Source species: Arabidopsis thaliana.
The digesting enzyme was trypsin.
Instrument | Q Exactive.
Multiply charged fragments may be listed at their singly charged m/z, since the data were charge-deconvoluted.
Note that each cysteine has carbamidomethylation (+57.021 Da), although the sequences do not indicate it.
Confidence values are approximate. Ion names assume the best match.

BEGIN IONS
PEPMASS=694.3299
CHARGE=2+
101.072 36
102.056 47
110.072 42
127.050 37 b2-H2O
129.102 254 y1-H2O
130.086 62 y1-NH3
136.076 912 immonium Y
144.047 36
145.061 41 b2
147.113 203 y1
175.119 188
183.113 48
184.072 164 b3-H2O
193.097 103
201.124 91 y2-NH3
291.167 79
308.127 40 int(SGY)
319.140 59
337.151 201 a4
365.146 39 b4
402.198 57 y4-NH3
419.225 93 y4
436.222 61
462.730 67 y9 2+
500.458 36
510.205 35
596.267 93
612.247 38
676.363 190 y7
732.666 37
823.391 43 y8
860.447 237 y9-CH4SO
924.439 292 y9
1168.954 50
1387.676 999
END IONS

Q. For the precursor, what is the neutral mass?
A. Taking the proton mass 1.00728 off the m/z and then multiplying by 2 gives 1386.645 Da.

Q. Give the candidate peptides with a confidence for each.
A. GSGYVTM[Oxidation]GSINSAK - firm